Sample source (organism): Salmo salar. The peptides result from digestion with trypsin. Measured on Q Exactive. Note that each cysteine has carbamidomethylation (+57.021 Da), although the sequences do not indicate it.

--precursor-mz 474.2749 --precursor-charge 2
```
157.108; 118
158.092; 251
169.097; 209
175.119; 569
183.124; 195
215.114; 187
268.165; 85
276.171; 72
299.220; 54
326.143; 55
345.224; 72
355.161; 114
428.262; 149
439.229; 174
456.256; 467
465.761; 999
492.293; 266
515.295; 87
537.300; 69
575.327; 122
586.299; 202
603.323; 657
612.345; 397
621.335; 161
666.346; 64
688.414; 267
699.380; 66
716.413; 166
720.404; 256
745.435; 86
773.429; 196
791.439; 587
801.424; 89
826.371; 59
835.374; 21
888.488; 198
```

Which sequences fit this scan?
RAVEFIGR (0.99)

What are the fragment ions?
157.11  y1-H2O
158.09  y1-NH3
175.12  y1
215.11  y2-NH3
299.22  a3
345.22  y3
428.26  a4
439.23  b4-NH3
456.26  b4
465.76  prec-NH3²⁺
492.29  y4
575.33  a5
586.30  b5-NH3
603.32  b5
621.34  y5
688.41  a6
699.38  b6-NH3
716.41  b6
720.40  y6
745.44  a7
773.43  b7
791.44  y7

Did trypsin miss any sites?
Missed sites: 1, after R1.

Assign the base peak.
It is prec-NH3²⁺ at m/z 465.761: the whole peptide after loss of ammonia.

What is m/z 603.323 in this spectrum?
m/z 603.323, ion b5, the first 5 residues (RAVEF), charge 1+.

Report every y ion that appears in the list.
y1, y3, y4, y5, y6 and y7.